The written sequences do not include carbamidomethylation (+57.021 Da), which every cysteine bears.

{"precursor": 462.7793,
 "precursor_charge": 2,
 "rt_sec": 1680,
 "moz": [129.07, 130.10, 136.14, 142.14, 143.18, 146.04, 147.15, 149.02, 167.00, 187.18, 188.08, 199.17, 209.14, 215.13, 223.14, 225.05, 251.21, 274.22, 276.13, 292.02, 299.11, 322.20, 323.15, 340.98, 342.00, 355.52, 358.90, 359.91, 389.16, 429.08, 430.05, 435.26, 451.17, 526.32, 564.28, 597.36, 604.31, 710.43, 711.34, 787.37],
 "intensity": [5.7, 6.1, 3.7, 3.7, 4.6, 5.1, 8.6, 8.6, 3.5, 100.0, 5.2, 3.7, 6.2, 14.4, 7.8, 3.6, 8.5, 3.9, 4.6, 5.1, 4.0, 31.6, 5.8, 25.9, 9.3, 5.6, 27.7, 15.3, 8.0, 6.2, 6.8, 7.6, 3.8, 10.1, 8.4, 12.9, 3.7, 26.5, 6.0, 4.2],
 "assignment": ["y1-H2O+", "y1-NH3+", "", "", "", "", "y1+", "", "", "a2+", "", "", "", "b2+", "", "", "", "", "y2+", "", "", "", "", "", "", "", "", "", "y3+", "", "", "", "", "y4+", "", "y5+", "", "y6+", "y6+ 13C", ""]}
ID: TIIAHLEK
Estimated confidence: secure
Modifications: none | Calculated mass: 923.5440 Da | Precursor error: +0.0 ppm | Cleavages seen: 6 of 7 | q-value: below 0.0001 | Protein match: Ribose-5-phosphate isomerase B (MSMEI_4566, I7FQK1) | Taxon: Mycolicibacterium smegmatis

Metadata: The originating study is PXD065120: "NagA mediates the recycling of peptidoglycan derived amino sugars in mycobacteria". The sample analysed here came from Mycolicibacterium smegmatis. Recorded for this sample: material: whole cells; medium: Middlebrook 7H9; time: mid-exponential phase (OD600 0.8); genotype: nagA deletion mutant. The protein sample was treated with trypsin for digestion. Acquired on Orbitrap Fusion. Fragment m/z values are accurate only to about 0.5.